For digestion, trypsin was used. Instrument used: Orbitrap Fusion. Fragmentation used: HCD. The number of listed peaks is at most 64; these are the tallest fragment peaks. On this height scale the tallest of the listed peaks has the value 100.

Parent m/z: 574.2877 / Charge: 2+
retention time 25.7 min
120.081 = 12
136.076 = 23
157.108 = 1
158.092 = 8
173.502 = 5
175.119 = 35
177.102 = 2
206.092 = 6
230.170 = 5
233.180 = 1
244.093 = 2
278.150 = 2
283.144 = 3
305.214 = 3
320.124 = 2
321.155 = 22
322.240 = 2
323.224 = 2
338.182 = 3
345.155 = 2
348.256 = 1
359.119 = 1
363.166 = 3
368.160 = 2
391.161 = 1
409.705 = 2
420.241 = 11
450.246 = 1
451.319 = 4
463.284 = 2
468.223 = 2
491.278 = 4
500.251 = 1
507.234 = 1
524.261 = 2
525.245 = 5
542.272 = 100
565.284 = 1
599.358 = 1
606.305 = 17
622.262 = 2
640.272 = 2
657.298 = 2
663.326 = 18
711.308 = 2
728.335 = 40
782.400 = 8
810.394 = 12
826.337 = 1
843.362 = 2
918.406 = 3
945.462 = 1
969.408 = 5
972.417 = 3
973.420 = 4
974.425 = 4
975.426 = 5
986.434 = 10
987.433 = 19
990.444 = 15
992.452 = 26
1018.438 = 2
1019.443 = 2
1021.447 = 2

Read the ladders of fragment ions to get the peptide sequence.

From precursor m/z 574.2877 and charge 2+, the neutral mass comes to 1146.561 Da.

Take water plus a proton (19.018) as the start and read the y series from the C-terminus:
y1 175.119: +156.101 = R
y2 338.182: +163.063 = Y
y4 542.272: +204.090 = a gap that may be F + G (this step gives no order)
y5 657.298: +115.026 = D
y6 728.335: +71.037 = A
The whole peptide (MH+) lies 419.23 above the last y ion, matching D with the terminal +304.21

The b series goes from the N-terminus, and its starting value is a proton (1.007):
b1 420.241: +419.234 = D with the terminal +304.21
b2 491.278: +71.037 = A
b3 606.305: +115.027 = D
b4 663.326: +57.021 = G
b5 810.394: +147.068 = F
Interval from the last b ion to the full peptide (MH+ less H2O): 319.16 = a gap that may be R + Y (this step gives no order)

Match = [TMTpro]-DADGFYR, mass (calc.) = 1146.563 Da.

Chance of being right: 99%
Peaks accounted for: imm. F = 120.081, imm. Y = 136.076, y1-H2O = 157.108, y1-NH3 = 158.092, y1 = 175.119, internal-ADG = 244.093, whole tag = 305.214, internal-DGF = 320.124, y2-NH3 = 321.155, y2 = 338.182, internal-GFY = 368.160, internal-ADGF = 391.161, b1 = 420.241, a2 = 463.284, y3-NH3 = 468.223, b2 = 491.278, y4-H2O = 524.261, y4-NH3 = 525.245, y4 = 542.272, prec-H2O++ = 565.284, b3 = 606.305, y5-NH3 = 640.272, y5 = 657.298, b4 = 663.326, y6-NH3 = 711.308, y6 = 728.335, a5 = 782.400, b5 = 810.394